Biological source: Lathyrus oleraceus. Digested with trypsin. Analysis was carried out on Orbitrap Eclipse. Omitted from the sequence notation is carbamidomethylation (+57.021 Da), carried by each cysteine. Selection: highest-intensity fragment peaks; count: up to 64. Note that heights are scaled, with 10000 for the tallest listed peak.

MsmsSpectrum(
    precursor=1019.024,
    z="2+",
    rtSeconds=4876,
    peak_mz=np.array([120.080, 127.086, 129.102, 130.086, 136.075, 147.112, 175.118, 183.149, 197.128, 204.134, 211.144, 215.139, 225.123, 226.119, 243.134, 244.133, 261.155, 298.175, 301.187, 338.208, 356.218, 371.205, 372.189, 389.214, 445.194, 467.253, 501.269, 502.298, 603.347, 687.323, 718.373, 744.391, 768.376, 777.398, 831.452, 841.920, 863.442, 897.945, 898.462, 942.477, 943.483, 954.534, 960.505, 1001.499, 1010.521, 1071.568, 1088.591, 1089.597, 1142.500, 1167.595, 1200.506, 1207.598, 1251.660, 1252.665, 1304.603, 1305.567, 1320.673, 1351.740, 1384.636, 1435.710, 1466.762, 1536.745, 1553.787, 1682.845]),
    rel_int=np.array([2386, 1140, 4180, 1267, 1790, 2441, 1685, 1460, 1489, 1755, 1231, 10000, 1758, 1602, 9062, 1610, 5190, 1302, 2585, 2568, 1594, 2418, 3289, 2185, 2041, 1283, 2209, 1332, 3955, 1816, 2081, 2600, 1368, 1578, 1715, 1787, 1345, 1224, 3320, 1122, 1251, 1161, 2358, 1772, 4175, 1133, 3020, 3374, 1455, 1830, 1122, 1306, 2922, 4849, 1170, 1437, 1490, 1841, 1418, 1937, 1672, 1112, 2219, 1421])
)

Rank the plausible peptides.
#1 EILESDVYKELDTIQNK: 0.99

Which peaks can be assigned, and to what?
129.102 (y1-18), 130.086 (y1-17), 136.075 (immonium Y), 147.112 (y1), 215.139 (a2), 225.123 (b2-18), 243.134 (b2), 244.133 (y2-17), 261.155 (y2), 338.208 (b3-18), 356.218 (b3), 371.205 (y3-18), 372.189 (y3-17), 389.214 (y3), 445.194 (internal LESD), 467.253 (b4-18), 502.298 (y4), 603.347 (y5), 687.323 (b6), 718.373 (y6), 768.376 (b13^2), 831.452 (y7), 943.483 (y8-17), 960.505 (y8), 1071.568 (y9-17), 1088.591 (y9), 1089.597 (y9 isotope), 1251.660 (y10)

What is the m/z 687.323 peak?
m/z 687.323 = b6; the first 6 residues (EILESD), charge 1+.

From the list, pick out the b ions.
b2, b3, b6 and b13.

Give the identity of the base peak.
m/z: 215.139 | Ion: a2 | Description: the first 2 residues (EI), charge 1+, minus CO